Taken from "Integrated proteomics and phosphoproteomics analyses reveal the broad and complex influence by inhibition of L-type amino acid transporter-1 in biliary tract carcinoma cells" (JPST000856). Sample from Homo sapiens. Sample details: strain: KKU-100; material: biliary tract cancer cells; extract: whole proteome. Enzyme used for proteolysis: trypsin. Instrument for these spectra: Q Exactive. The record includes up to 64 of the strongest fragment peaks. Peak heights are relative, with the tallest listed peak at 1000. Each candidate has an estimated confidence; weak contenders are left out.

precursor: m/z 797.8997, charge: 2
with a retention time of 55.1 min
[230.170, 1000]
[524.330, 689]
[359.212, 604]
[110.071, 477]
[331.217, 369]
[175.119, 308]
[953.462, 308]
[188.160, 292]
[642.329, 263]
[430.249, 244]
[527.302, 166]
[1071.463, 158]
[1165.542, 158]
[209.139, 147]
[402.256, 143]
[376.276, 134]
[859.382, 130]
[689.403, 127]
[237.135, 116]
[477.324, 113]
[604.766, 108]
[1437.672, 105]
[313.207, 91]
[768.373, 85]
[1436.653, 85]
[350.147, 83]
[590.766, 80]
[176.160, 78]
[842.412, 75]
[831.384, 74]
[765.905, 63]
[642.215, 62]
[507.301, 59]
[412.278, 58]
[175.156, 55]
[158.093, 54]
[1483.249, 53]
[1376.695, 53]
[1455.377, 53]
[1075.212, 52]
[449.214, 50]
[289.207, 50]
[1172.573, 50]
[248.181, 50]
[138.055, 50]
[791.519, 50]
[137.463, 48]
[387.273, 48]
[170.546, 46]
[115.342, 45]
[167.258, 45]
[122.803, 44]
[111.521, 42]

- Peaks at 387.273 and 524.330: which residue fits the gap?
  With a residue mass of 137.059, histidine (H) matches the gap of 137.057.

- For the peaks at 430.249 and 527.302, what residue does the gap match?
  The gap comes to 97.053. The residue that fits is proline (P), residue mass 97.053.

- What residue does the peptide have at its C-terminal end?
  Arginine, i.e. R.

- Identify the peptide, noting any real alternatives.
  (tmt)-EAPDGC(cam)PDHVLR
Estimated confidence: high

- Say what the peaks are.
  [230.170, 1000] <intact tag>
[524.330, 689] <y4>
[359.212, 604] <b1>
[110.071, 477] <imm H>
[331.217, 369] <a1>
[175.119, 308] <y1>
[953.462, 308] <y8>
[188.160, 292] <none>
[642.329, 263] <b4>
[430.249, 244] <b2>
[527.302, 166] <b3>
[1071.463, 158] <b8>
[1165.542, 158] <y10>
[209.139, 147] <internal HV-CO>
[402.256, 143] <a2>
[376.276, 134] <none>
[859.382, 130] <b6>
[689.403, 127] <none>
[237.135, 116] <internal HV>
[477.324, 113] <none>
[604.766, 108] <b9²⁺>
[1437.672, 105] <none>
[313.207, 91] <none>
[768.373, 85] <none>
[1436.653, 85] <none>
[350.147, 83] <internal PDH>
[590.766, 80] <none>
[176.160, 78] <none>
[842.412, 75] <none>
[831.384, 74] <a6>
[765.905, 63] <none>
[642.215, 62] <internal PDGC(cam)PD>
[507.301, 59] <y4-NH3>
[412.278, 58] <none>
[175.156, 55] <none>
[158.093, 54] <y1-NH3>
[1483.249, 53] <none>
[1376.695, 53] <none>
[1455.377, 53] <none>
[1075.212, 52] <none>
[449.214, 50] <internal PDHV>
[289.207, 50] <none>
[1172.573, 50] <none>
[248.181, 50] <none>
[138.055, 50] <none>
[791.519, 50] <none>
[137.463, 48] <none>
[387.273, 48] <y3>
[170.546, 46] <none>
[115.342, 45] <none>
[167.258, 45] <none>
[122.803, 44] <none>
[111.521, 42] <none>

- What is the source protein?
  Neurochondrin (NCDN, Q9UBB6), residues 93 to 104.

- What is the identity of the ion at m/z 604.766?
  The annotation at m/z 604.766 is b9²⁺, which stands for the first 9 residues (EAPDGCPDH), charge 2+.

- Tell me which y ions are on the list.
  y1, y3, y4, y8 and y10.